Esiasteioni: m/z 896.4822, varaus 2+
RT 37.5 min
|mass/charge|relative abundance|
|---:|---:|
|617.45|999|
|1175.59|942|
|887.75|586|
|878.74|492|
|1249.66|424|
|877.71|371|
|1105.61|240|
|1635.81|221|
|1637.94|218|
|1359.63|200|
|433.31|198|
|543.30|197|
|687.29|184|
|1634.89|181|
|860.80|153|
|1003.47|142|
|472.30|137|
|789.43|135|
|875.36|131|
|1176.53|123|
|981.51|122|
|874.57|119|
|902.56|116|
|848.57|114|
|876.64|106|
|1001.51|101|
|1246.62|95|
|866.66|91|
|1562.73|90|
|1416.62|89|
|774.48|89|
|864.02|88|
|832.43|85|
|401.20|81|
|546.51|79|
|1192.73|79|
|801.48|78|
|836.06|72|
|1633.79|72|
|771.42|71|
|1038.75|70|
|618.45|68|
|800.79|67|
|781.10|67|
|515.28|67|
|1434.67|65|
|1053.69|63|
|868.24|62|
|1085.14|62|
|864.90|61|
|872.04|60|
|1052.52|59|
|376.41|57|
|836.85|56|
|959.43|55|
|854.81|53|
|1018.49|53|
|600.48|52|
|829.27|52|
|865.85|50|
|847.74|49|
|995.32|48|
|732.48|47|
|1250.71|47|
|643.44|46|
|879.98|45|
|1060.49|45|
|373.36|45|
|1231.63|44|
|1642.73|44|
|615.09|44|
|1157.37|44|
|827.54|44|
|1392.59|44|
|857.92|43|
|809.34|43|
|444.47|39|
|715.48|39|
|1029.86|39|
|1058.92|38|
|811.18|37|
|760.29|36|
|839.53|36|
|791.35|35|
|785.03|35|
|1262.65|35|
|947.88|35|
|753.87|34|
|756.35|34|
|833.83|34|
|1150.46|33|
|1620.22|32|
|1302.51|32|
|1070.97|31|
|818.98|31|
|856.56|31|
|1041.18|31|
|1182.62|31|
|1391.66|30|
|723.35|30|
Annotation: [(376.41, "y1"), (433.31, "y2"), (546.51, "y3"), (617.45, "y4"), (732.48, "y5"), (789.43, "y6"), (1018.49, "y8"), (1105.61, "y9"), (1192.73, "y10"), (1249.66, "y11"), (1391.66, "y13"), (401.20, "b2"), (472.30, "b3"), (543.30, "b4"), (687.29, "b6"), (774.48, "b7"), (902.56, "b8"), (1003.47, "b9"), (1060.49, "b10"), (1175.59, "b11"), (1246.62, "b12"), (1359.63, "b13"), (1416.62, "b14"), (715.48, "y5-NH3"), (771.42, "y6-H2O"), (1001.51, "y8-NH3"), (1231.63, "y11-H2O"), (756.35, "b7-H2O"), (515.28, "a4"), (887.75, "prec-H2O++"), (618.45, "y4 M+1"), (1176.53, "b11 M+1"), (1250.71, "y11 M+1")]
Plausible peptides:
- [+229.1629]-GNAAGSSQTGDALGK[+229.1629] [0.99]
Molecular formula: C68[13C]8H128N20[15N]2O27 | Monoisotopic mass: 1790.9528 Da | Matched intensity: 54% | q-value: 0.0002 | Precursor neutral mass: 1790.950 Da | Residues whose order the peaks leave open: G1-N2

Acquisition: The material is from Homo sapiens. Proteins were proteolysed with trypsin. Tandem mass spectra were obtained on Orbitrap Fusion Lumos by means of CID fragmentation. Fragment m/z values are accurate only to about 0.5.